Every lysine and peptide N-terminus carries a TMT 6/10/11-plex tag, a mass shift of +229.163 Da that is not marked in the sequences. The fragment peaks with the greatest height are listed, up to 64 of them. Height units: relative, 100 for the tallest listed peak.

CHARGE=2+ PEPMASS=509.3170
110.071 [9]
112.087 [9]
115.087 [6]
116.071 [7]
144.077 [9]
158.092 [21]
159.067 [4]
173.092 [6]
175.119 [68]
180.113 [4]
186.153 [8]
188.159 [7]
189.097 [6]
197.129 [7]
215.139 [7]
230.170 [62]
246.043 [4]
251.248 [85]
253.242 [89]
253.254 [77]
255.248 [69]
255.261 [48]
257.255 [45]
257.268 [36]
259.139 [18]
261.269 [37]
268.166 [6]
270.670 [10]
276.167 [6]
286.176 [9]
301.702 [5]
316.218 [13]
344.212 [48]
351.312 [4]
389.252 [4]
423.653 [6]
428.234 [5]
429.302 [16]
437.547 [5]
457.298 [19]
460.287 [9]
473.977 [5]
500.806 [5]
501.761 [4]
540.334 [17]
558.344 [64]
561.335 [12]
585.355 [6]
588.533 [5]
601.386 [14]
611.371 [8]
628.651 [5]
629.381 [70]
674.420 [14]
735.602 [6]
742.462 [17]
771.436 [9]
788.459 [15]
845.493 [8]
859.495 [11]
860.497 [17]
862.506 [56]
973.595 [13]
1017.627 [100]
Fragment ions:
  175.119 y(1)
  276.167 y(2)
  389.252 y(3)
  460.287 y(4)
  561.335 y(5)
  674.420 y(6)
  344.212 b(1)
  457.298 b(2)
  558.344 b(3)
  629.381 b(4)
  742.462 b(5)
  158.092 y(1)-NH3
  259.139 y(2)-NH3
  540.334 b(3)-H2O
  611.371 b(4)-H2O
  316.218 a(1)
  429.302 a(2)
  601.386 a(4)
  500.806 precursor-NH3++
  1017.627 precursor
  268.166 int(ITA-H2O)
  286.176 int(ITA)
  112.087 immonium R-NH3
  230.170 whole tag
Best match: NITALTR - 0.98
PTMs: only the fixed ones
Molecular formula: C41[13C]4H81N12[15N]O13
Cleavages seen: 6 of 6
Observed mass: 1016.619 Da
Residues the ladder does not order: none

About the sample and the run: Sample source (organism): Lathyrus oleraceus subsp. oleraceus. Recorded for this sample: material: seed protein isolate. The peptides result from digestion with trypsin. Data acquired on Q Exactive.